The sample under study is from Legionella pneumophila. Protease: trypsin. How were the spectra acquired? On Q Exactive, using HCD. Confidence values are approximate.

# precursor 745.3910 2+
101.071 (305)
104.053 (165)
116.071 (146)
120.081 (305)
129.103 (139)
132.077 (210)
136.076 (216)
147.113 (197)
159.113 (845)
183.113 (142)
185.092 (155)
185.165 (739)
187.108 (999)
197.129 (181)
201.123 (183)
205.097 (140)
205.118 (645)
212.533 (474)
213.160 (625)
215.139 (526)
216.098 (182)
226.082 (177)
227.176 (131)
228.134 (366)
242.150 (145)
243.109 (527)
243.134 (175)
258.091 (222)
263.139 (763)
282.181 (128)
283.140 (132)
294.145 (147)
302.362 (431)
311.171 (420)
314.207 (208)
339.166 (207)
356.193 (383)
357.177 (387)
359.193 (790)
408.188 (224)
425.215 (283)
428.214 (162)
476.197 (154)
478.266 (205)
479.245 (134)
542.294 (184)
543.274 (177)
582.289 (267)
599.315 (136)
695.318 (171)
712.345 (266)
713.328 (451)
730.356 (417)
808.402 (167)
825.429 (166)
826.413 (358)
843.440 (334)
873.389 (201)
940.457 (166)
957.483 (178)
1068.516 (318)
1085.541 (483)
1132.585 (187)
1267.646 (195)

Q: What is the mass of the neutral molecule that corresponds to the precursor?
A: First m/z − 1.00728, then × 2: 1488.767 Da.

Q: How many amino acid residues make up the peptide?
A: 14 amino acid residues.

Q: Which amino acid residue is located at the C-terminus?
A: It is serine (S).

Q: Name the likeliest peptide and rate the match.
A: VLTNNGMLNQLSVS
Certainty: 99%
Next best: none found

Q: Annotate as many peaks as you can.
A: 101.07 (immonium Q); 104.05 (immonium M); 185.17 (a2); 187.11 (y2-H2O); 205.12 (y2); 213.16 (b2); 314.21 (b3); 356.19 (internal LNQ); 542.29 (b5); 582.29 (b6-NH3); 599.32 (b6); 712.35 (b7-H2O); 713.33 (b7-NH3); 730.36 (b7); 825.43 (b8-H2O); 826.41 (b8-NH3); 843.44 (b8); 940.46 (b9-NH3); 957.48 (b9); 1068.52 (b10-NH3); 1085.54 (b10); 1267.65 (b12-H2O)

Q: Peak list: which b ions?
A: b2, b3, b5, b6, b7, b8, b9 and b10.

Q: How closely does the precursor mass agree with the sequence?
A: theoretical_mz=745.3876; error=+4.6 ppm.

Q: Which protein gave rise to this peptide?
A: Outer membrane protein assembly factor BamB (bamB, Q5X521), residues 371 to 384.

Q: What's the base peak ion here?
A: The signal at m/z 187.108 is annotated y2-H2O: the last 2 residues (VS), charge 1+ after loss of water.